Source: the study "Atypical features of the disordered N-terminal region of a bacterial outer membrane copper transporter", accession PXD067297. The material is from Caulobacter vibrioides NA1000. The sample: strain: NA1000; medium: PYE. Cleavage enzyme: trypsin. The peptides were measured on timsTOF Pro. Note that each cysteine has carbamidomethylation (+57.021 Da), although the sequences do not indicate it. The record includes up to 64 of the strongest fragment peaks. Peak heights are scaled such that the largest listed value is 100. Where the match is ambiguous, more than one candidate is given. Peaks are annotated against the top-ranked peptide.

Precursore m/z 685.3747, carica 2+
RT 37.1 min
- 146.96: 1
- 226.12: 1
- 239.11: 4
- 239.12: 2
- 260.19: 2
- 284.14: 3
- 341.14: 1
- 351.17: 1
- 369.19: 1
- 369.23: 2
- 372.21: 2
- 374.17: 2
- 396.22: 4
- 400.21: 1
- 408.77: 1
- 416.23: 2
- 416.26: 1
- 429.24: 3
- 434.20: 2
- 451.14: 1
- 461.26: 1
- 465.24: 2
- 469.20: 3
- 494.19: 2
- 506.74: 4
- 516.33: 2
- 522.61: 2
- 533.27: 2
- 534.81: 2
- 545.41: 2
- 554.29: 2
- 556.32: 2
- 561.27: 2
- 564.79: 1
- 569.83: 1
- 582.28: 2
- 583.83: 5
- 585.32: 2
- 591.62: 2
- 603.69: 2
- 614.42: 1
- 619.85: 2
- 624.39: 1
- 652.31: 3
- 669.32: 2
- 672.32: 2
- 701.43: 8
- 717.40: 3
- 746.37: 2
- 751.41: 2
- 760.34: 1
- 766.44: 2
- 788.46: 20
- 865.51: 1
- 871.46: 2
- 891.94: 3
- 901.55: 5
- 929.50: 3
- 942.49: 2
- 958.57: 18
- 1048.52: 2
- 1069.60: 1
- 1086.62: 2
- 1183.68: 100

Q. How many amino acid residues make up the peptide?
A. It has 14 residues.

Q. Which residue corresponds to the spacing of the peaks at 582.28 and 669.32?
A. The interval measures 87.04 and matches serine (S), residue mass 87.03.

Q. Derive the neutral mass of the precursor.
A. First m/z − 1.00728, then × 2: 1368.735 Da.

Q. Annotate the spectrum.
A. y4 (416.26); y7 +SVV (701.43); y8 +S (788.46); y9 +L (901.55); y10 +G (958.57); y11 +Q (1086.62); y12 +P (1183.68); b5 (469.20); b6 +L (582.28); b7 +S (669.32); y11-17 (1069.60); y11-18^2 (534.81); y12-17^2 (583.83); a6 (554.29); internal-PQGL (396.22)

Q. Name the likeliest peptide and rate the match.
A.
1. DAPQGLSSVVLGAR	99%

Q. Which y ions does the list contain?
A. y4, y7, y8, y9, y10, y11 and y12.

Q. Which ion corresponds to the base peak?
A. m/z 1183.68 is identified as y12, representing the last 12 residues (PQGLSSVVLGAR), charge 1+.

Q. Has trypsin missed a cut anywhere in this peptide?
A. No missed cleavages.